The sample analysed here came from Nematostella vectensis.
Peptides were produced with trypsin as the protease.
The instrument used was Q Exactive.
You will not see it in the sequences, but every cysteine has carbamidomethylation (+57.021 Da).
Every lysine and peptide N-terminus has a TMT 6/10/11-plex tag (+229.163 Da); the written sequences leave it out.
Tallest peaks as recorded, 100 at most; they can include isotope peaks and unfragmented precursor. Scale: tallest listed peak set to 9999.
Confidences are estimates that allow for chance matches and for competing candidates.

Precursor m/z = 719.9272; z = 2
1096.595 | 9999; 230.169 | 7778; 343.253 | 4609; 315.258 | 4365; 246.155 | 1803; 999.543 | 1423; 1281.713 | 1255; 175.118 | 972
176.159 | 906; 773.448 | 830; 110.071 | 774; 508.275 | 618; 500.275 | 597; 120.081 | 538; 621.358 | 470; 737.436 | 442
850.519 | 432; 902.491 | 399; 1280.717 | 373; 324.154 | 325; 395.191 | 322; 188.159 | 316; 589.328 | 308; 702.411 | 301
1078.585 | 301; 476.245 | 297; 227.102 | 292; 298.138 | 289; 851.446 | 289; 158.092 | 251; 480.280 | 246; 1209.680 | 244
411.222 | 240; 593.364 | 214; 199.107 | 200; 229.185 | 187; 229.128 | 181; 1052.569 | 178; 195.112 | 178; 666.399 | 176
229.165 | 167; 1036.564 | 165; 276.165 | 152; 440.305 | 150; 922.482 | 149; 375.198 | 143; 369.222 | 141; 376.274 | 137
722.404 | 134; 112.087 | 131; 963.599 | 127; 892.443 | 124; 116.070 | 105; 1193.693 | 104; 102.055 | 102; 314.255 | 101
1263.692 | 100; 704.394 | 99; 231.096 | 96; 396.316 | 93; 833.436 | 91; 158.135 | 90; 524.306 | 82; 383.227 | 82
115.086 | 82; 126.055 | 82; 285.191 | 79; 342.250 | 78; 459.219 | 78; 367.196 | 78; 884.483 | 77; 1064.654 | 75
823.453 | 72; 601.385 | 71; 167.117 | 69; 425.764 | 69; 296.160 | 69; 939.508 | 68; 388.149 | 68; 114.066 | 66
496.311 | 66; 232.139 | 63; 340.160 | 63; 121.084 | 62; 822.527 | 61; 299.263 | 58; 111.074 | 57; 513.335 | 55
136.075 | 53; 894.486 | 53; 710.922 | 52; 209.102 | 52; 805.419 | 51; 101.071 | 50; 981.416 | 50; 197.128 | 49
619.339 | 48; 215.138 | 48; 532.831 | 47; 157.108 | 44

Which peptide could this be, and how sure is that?
IPPEALITEAR 99%

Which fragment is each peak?
175.12 (y(1)) | 246.16 (y(2)) | 375.20 (y(3)) | 476.25 (y(4)) | 589.33 (y(5)) | 702.41 (y(6)) | 773.45 (y(7)) | 902.49 (y(8)) | 999.54 (y(9)) | 500.28 (y(9)^2) | 1096.60 (y(10)) | 343.25 (b(1)) | 440.31 (b(2)) | 666.40 (b(4)) | 737.44 (b(5)) | 850.52 (b(6)) | 963.60 (b(7)) | 1064.65 (b(8)) | 1193.69 (b(9)) | 157.11 (y(1)-H2O) | 158.09 (y(1)-NH3) | 229.13 (y(2)-NH3) | 459.22 (y(4)-NH3) | 884.48 (y(8)-H2O) | 1078.59 (y(10)-H2O) | 315.26 (a(1)) | 822.53 (a(6)) | 710.92 (p-H2O^2) | 167.12 (internal PP-CO) | 195.11 (internal PP) | 197.13 (internal IT-H2O) | 199.11 (internal PE-CO) | 215.14 (internal IT) | 227.10 (internal PE) | 231.10 (internal TE) | 298.14 (internal PEA) | 324.15 (internal PPE) | 395.19 (internal PPEA) | 411.22 (internal PEAL) | 508.28 (internal PPEAL) | 524.31 (internal PEALI) | 621.36 (internal PPEALI) | 102.06 (Imm-E) | 112.09 (Imm-R-NH3) | 230.17 (intact tag)

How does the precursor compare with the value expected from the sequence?
Since the calculated m/z is 719.9270, the error works out to +0.3 ppm.

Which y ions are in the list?
y1, y2, y3, y4, y5, y6, y7, y8, y9 and y10.

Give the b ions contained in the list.
b1, b2, b4, b5, b6, b7, b8 and b9.